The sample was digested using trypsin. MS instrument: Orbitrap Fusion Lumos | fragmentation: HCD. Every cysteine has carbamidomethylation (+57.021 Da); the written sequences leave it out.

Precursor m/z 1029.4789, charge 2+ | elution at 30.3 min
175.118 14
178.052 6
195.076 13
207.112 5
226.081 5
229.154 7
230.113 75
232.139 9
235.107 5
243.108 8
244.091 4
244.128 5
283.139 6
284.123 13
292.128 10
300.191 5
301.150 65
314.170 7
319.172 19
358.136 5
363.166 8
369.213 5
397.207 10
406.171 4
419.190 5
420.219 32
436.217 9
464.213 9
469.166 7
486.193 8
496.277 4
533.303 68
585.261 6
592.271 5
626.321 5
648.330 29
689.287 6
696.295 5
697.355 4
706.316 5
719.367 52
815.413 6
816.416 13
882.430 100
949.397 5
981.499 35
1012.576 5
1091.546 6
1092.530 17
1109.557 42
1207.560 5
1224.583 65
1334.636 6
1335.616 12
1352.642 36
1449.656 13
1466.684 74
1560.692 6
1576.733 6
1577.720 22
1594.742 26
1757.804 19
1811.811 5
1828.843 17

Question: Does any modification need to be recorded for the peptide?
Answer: No modifications to list.

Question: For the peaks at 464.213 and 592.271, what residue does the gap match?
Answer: Peak-to-peak difference 128.058; matches glutamine (Q), residue mass 128.059.

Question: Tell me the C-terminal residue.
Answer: R (arginine).

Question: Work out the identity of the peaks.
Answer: 175.12 (y1+), 207.11 (AY-CO internal), 230.11 (b2+), 232.14 (y2+), 235.11 (AY internal), 243.11 (QN internal), 244.09 (QD internal), 283.14 (b3-H2O+), 284.12 (b3-NH3+), 292.13 (YQ internal), 301.15 (b3+), 319.17 (y3+), 358.14 (NQD internal), 363.17 (QAY internal), 406.17 (YQN internal), 420.22 (y4+), 436.22 (a4+), 464.21 (b4+), 486.19 (QNQD internal), 533.30 (y5+), 592.27 (b5+), 648.33 (y6+), 689.29 (b6-NH3+), 706.32 (b6+), 719.37 (y7+), 882.43 (y8+), 949.40 (b8+), 981.50 (y9+), 1091.55 (y10-H2O+), 1092.53 (y10-NH3+), 1109.56 (y10+), 1207.56 (y11-NH3+), 1224.58 (y11+), 1334.64 (y12-H2O+), 1335.62 (y12-NH3+), 1352.64 (y12+), 1449.66 (y13-NH3+), 1466.68 (y13+), 1576.73 (y14-H2O+), 1577.72 (y14-NH3+), 1594.74 (y14+), 1757.80 (y15+), 1811.81 (y16-NH3+), 1828.84 (y16+)

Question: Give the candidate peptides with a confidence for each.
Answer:
1. TQAYQNQDQVYADLTSGR - 99%

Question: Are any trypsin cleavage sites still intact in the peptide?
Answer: No, none.

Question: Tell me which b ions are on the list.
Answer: b2, b3, b4, b5, b6 and b8.